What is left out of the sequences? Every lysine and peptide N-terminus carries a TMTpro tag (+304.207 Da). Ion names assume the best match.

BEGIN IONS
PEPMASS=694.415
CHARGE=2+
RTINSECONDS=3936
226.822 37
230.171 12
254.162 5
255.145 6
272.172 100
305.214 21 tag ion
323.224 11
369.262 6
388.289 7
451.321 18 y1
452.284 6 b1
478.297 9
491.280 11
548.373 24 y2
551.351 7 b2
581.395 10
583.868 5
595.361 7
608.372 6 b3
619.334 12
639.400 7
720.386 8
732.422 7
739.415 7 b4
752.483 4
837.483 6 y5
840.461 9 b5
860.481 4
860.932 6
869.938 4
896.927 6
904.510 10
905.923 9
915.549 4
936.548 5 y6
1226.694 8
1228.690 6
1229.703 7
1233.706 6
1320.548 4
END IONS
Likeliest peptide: FVGMTPK
Probability: 0.99
Modified residues: only the fixed ones
Calculated monoisotopic mass: 1386.8190 Da
Intensity explained: 24%
Observed mass: 1386.815 Da
Residues the ladder does not order: none

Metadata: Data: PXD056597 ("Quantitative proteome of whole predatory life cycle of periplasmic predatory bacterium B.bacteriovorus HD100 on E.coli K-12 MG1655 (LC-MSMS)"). The sample comes from Bdellovibrio bacteriovorus HD100. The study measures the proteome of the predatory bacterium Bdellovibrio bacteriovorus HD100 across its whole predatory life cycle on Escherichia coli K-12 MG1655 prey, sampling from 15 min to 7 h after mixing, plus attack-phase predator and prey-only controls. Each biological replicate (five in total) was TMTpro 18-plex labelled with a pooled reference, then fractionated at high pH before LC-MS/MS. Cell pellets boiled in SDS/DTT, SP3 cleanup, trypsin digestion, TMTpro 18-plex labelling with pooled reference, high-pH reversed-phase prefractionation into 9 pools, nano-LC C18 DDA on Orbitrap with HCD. Sample conditions: strain: HD100 and K-12 MG1655; material: cell pellet; genotype: wild type; medium: Ca/HEPES buffer. Digestion was done with trypsin. What were the spectra measured on? Orbitrap Fusion Lumos.